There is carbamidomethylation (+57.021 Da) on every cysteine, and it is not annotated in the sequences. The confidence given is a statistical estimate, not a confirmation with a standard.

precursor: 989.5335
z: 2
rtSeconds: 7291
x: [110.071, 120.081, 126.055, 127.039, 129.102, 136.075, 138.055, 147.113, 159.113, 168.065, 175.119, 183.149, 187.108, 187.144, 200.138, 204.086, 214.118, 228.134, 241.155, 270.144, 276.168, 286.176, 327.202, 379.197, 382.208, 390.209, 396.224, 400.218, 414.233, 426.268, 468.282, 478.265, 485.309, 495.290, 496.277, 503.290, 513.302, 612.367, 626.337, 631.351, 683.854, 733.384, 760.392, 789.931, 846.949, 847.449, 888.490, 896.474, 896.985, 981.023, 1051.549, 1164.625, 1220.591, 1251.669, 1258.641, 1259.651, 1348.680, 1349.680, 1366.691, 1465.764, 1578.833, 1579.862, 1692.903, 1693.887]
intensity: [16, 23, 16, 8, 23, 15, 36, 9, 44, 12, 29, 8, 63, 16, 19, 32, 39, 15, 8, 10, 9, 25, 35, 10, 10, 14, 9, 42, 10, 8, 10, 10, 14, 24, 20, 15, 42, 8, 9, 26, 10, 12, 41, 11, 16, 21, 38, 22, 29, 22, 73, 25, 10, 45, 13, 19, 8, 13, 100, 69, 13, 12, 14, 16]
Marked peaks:
1366.691: y11
1051.549: y8
1465.764: y12
187.108: b2
1251.669: y10
159.113: a2
513.302: b5
400.218: b4
760.392: y6
214.118: int(VN)
888.490: y7
327.202: int(VNL)
175.119: y1
631.351: y5
286.176: b3
1164.625: y9
495.290: b5-H2O
896.474: y15²⁺
981.023: prec-NH3²⁺
847.449: y14²⁺+i
496.277: b5-NH3
200.138: int(NL-CO)
846.949: y14²⁺
228.134: int(NL)
503.290: y4
136.075: imm Y
390.209: y3
485.309: a5
1692.903: y14
1349.680: y11-NH3
1578.833: y13
733.384: y12²⁺
789.931: y13²⁺
382.208: b4-H2O
683.854: y11²⁺
276.168: y2
626.337: y10²⁺
612.367: b6
1348.680: y11-H2O
426.268: int(VVNL)
Top candidate: SVVNLVDSIYKEQLNTR (prob. 0.99)
Formula: C86H144N24O29; Calculated mass: 1977.0531 Da; Matched intensity: 75%; From protein: Disintegrin and metalloproteinase domain-containing protein 23 (Adam23, Q9R1V7); Taxon: Mus musculus; Measured neutral mass: 1977.052 Da

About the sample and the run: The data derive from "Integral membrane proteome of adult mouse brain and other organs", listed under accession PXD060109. This one is from Mus musculus. Experimental condition: genotype: wild type; material: forebrain; extract: integral membrane fraction (carbonate-extracted); time: adult. Cleaved with trypsin.